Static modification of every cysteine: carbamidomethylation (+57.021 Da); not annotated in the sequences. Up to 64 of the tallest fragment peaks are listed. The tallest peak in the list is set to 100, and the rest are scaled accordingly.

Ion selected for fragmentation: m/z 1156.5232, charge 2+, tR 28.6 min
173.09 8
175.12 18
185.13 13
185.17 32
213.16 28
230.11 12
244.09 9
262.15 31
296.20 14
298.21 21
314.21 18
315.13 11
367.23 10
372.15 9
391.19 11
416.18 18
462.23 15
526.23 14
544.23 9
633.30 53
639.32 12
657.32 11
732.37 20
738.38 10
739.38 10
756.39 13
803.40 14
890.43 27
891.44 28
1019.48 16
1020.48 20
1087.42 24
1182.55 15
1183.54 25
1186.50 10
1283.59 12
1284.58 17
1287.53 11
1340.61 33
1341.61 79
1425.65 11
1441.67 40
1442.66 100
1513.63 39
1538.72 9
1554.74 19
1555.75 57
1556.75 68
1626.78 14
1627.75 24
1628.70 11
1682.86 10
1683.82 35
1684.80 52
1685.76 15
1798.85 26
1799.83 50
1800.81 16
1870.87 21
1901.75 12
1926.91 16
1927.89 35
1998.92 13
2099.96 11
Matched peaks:
mz,ion
175.12,y1
185.13,b2
298.21,b3
1087.42,y9
1287.53,y11
1513.63,y13
1901.75,y16
Sequence: AILINCNPETVSTDYDESDR
Probability: 90%
Other candidates: -
Modifications: only the fixed ones | Formula: C95H150N26O39S | Calculated mass: 2311.0274 Da | Error: +1.9 ppm | Explained intensity: 9% | Cleavages seen: 7 of 19

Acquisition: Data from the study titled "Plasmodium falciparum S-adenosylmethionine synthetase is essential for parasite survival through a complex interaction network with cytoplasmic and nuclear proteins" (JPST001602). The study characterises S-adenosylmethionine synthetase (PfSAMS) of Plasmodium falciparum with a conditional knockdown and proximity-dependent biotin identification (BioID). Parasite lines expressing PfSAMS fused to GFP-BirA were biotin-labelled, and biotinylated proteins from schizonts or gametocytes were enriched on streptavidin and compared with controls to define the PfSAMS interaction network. Sample conditions: organism: Plasmodium falciparum; strain: NF54; extract: streptavidin pull-down of biotinylated proteins; method: nanoLC-MS/MS Orbitrap Exploris 480 DDA positive mode. The protease used was trypsin. Peptides were fragmented with HCD.